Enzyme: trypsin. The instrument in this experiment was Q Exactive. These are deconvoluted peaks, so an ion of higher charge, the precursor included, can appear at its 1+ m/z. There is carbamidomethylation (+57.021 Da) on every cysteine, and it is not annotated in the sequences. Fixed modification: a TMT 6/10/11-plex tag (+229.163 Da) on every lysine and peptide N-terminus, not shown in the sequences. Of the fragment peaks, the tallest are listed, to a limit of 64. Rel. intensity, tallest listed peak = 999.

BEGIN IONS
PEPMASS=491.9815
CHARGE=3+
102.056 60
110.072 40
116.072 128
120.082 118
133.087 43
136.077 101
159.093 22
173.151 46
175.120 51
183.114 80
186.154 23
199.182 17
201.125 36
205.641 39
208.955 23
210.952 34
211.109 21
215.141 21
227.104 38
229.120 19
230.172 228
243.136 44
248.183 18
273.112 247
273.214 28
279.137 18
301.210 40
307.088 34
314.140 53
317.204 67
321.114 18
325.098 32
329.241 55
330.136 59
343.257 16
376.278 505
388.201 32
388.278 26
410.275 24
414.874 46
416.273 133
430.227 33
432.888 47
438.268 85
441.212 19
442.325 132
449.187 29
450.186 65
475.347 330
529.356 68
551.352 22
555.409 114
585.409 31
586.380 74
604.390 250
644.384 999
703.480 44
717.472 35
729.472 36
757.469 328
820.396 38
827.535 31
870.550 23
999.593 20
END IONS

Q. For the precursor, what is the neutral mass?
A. 1472.923 Da, which is the difference m/z − 1.00728 multiplied by 3.

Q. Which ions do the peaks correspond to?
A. [(102.056, "E immonium"), (201.125, "internal LD-CO"), (215.141, "internal LE-CO"), (229.120, "internal LD"), (230.172, "intact tag"), (243.136, "internal LE"), (317.204, "b1"), (376.278, "y1"), (388.278, "a2"), (416.273, "b2"), (475.347, "y2"), (529.356, "b3"), (586.380, "y3-H2O"), (604.390, "y3"), (644.384, "b4"), (717.472, "y4"), (729.472, "a5"), (757.469, "b5"), (870.550, "b6"), (999.593, "b7")]

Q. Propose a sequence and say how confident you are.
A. SVLDLLEVK - 99%

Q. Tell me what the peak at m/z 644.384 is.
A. The signal at m/z 644.384 is annotated b4: the first 4 residues (SVLD), charge 1+.

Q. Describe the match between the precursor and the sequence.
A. Taking 491.9813 as the calculated m/z, the error equals +0.5 ppm.

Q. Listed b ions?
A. b1, b2, b3, b4, b5, b6 and b7.

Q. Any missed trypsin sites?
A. No missed sites.